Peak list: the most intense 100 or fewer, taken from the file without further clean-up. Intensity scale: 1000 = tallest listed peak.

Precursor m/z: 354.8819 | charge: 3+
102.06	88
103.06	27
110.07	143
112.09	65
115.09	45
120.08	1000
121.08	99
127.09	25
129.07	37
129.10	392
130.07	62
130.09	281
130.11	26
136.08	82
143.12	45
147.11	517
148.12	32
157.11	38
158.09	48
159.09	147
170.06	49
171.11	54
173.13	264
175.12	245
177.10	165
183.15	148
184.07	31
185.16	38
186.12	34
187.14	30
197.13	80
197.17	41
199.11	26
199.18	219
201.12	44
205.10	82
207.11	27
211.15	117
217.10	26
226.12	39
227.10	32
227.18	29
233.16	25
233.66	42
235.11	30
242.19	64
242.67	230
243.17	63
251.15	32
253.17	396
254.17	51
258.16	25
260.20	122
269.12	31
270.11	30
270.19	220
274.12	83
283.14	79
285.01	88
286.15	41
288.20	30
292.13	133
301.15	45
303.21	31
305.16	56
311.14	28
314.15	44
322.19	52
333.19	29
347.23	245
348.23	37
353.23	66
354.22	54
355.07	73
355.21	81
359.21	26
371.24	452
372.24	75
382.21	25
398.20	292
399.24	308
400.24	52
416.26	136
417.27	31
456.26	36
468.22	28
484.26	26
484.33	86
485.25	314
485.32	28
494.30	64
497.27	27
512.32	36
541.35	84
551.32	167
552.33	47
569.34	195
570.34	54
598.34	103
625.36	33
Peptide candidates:
- LREIGFSIK (prob. 99%)
Elemental formula: C49H83N13O13; Precursor mass error: +0.5 ppm; Share of listed intensity explained: 61%; Protein match: Aminotransferase (NCU03500, F5HES1); Protein's organism: Neurospora crassa
Identified fragments:
- 147.11: y(1) +K
- 260.20: y(2) +I
- 347.23: y(3) +S
- 494.30: y(4) +F
- 551.32: y(5) +G
- 270.19: b(2) +LR
- 399.24: b(3) +E
- 512.32: b(4) +I
- 569.34: b(5) +G
- 129.10: y(1)-H2O
- 130.09: y(1)-NH3
- 242.19: y(2)-H2O
- 253.17: b(2)-NH3
- 127.09: b(2)-NH3++
- 382.21: b(3)-NH3
- 371.24: a(3)
- 484.33: a(4)
- 541.35: a(5)
- 143.12: int. IG-CO
- 171.11: int. IG
- 173.13: int. SI-CO
- 177.10: int. GF-CO
- 201.12: int. SI
- 205.10: int. GF
- 207.11: int. FS-CO
- 217.10: int. FS-H2O
- 235.11: int. FS
- 258.16: int. RE-CO
- 274.12: int. GFS-H2O
- 286.15: int. RE
- 292.13: int. GFS
- 456.26: int. REIG
- 102.06: imm(E)
- 112.09: imm(R-NH3)
- 120.08: imm(F)
- 121.08: imm(F) 13C
- 130.11: y(1)-H2O 13C
- 148.12: y(1) 13C
- 254.17: b(2)-NH3 13C
- 348.23: y(3) 13C
- 372.24: a(3) 13C
- 400.24: b(3) 13C
- 552.33: y(5) 13C
- 570.34: b(5) 13C

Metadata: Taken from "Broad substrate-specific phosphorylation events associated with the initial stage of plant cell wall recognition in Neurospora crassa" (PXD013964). Sampled organism(s): Neurospora crassa. Conditions of this sample: strain: FGSC 2489; genotype: wild type; medium: Vogel's salts, pre-grown on 2% sucrose; treatment: D-xylose; dose: 2 mM; time: 2 minute. The sample was digested using trypsin. The mass spectrometer was Q Exactive.